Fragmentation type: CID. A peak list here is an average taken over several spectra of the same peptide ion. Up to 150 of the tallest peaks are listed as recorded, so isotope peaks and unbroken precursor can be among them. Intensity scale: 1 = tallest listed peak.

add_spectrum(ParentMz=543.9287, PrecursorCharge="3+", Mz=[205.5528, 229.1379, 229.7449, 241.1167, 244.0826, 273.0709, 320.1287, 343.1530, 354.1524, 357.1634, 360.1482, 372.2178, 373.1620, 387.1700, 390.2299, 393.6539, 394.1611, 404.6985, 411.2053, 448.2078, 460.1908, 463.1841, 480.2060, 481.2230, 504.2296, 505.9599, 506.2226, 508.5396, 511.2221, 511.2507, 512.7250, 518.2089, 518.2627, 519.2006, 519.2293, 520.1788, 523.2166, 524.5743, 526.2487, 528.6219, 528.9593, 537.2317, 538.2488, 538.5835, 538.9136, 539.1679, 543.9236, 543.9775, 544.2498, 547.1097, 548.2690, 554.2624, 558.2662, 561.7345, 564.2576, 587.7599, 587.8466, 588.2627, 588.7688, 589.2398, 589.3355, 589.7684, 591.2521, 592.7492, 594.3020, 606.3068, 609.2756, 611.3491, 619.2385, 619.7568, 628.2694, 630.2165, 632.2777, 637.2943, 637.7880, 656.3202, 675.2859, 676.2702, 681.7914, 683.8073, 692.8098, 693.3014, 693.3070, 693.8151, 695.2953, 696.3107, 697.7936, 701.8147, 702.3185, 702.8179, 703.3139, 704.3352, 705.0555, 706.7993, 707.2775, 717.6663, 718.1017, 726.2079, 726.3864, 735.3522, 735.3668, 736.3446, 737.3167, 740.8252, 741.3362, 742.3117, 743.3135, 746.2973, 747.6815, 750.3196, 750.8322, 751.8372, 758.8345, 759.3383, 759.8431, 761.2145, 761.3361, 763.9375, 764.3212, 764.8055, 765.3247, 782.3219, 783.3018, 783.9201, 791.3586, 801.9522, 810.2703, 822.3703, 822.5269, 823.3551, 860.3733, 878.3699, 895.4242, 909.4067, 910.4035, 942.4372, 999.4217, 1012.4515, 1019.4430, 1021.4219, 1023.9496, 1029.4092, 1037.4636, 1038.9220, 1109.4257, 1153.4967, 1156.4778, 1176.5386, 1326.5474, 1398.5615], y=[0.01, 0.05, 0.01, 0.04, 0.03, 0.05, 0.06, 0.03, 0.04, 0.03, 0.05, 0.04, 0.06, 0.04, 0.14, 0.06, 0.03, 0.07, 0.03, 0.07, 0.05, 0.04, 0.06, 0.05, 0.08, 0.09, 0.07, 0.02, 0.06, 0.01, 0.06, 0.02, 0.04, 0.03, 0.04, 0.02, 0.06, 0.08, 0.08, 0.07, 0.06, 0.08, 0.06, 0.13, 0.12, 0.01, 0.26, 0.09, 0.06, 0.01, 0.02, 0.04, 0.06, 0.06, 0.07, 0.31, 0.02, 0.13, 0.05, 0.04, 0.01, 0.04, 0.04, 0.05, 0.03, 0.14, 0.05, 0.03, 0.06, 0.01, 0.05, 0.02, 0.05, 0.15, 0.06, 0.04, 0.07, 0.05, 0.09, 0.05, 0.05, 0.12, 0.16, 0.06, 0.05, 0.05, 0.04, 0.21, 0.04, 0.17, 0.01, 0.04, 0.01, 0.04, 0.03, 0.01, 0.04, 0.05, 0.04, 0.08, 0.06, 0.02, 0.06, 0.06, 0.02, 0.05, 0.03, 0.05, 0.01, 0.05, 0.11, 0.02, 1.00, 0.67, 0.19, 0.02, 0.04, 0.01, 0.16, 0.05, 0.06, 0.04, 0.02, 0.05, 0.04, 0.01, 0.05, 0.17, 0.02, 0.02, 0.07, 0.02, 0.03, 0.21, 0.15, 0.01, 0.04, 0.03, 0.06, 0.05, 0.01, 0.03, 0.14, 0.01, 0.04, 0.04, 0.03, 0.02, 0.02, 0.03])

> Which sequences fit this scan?
LNEVHQSSESEKDK
Reliability: firm, 99%

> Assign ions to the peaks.
343.1530 → int(NEV)
357.1634 → b3
372.2178 → y3-H2O
373.1620 → int(EKD)
390.2299 → y3
404.6985 → b7++
448.2078 → b8++
460.1908 → int(SEKD)
480.2060 → int(NEVH)
504.2296 → b9-NH3++
506.2226 → y13+++
512.7250 → b9++
519.2293 → y9++
538.2488 → precursor-NH3+++
543.9236 → precursor+++
544.2498 → precursor+++ isotope
587.7599 → y10++
588.2627 → y10++ isotope
588.7688 → y10++ 2nd isotope
606.3068 → y5
628.2694 → y11-H2O++
637.2943 → y11++
637.7880 → y11++ isotope
692.8098 → y12-H2O++
693.3070 → y12-NH3++
693.8151 → y12-NH3++ isotope
701.8147 → y12++
702.3185 → y12++ isotope
704.3352 → b6-NH3
735.3522 → y6
736.3446 → y6 isotope
742.3117 → b13++
750.3196 → y13-NH3++
758.8345 → y13++
759.3383 → y13++ isotope
759.8431 → y13++ 2nd isotope
791.3586 → b7-NH3
822.3703 → y7
878.3699 → b8-NH3
895.4242 → b8
909.4067 → y8
910.4035 → y8 isotope
1019.4430 → y9-H2O
1037.4636 → y9
1156.4778 → y10-H2O